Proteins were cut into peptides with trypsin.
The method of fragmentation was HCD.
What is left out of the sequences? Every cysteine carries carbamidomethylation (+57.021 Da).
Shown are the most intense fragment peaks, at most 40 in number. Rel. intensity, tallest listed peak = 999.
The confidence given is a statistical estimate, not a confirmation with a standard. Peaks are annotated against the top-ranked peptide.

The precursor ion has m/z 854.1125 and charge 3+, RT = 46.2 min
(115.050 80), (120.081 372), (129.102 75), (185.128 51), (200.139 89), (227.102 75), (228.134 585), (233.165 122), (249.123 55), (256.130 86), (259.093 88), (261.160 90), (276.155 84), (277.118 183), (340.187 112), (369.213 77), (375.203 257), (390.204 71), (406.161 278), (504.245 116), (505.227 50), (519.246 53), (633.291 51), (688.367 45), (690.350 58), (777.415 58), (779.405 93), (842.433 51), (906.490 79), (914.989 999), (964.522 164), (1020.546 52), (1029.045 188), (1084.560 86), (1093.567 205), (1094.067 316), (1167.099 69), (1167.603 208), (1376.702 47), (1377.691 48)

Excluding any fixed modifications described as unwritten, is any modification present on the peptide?
Yes, this peptide has carbamylation on the N-terminus.

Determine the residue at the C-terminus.
Lysine (K).

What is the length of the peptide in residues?
Residues: 21.

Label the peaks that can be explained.
115.050 b(1) | 120.081 immonium F | 129.102 y(1)-H2O | 200.139 a(2) | 227.102 int PE | 228.134 b(2) | 233.165 int LF-CO | 249.123 int FE-CO | 259.093 int EE | 261.160 int LF | 276.155 y(2) | 277.118 int FE | 340.187 int PEL | 375.203 b(3) | 390.204 int LFE | 406.161 int FEE | 504.245 b(4) | 505.227 int FEEV | 519.246 int LFEE | 633.291 b(5) | 690.350 y(5) | 914.989 y(15)^2 | 964.522 y(16)^2 | 1029.045 y(17)^2 | 1084.560 b(18)-H2O^2 | 1167.099 y(19)^2 | 1376.702 y(11)

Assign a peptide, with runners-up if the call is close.
- [+43.0058]-ALFEEVPELLTEAEKKEWVEK	99%

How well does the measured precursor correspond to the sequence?
Error in ppm: +1.9 (calculated m/z 854.1109).

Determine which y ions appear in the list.
y2, y5, y11, y15, y16, y17 and y19.